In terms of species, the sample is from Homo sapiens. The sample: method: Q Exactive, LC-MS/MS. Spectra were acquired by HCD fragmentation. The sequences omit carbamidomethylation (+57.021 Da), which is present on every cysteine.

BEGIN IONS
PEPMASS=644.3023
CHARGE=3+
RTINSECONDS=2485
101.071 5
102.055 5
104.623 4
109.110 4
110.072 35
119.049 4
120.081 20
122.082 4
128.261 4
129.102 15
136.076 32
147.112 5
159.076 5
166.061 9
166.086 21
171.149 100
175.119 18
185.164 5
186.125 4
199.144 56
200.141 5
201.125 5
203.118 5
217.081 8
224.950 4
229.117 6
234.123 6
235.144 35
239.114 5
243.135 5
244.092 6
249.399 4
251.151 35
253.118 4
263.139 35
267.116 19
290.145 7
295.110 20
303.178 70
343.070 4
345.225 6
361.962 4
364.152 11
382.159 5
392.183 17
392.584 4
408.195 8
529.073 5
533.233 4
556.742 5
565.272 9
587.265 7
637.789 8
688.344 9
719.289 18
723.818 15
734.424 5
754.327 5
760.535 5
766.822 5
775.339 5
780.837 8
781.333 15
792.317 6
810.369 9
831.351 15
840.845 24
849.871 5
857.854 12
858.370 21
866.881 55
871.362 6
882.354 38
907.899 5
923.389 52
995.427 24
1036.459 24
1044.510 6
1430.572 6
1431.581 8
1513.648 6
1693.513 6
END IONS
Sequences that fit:
* VVATNGDTHLGGEDFDQR (99%)
Mods: none; Elemental formula: C80H123N25O31; Mass error: +1.8 ppm; Share of listed intensity explained: 52%; Protein match: Endoplasmic reticulum chaperone BiP (HSPA5, P11021); Residues whose order the peaks leave open: G6-D7, G11-D14, F15-D16
Assigned peaks:
175.12  y(1)
303.18  y(2)
565.27  y(4)
923.39  y(8)
1036.46  y(9)
587.27  y(10)++
637.79  y(11)++
723.82  y(13)++
780.84  y(14)++
831.35  y(15)++
866.88  y(16)++
199.14  b(2)
792.32  y(6)-NH3
858.37  y(16)-NH3++
907.90  y(17)-NH3++
171.15  a(2)
217.08  internal-DT
239.11  internal-TH
244.09  internal-DQ
251.15  internal-HL
101.07  immonium Q
102.06  immonium E
110.07  immonium H
120.08  immonium F
781.33  y(14)++ isotope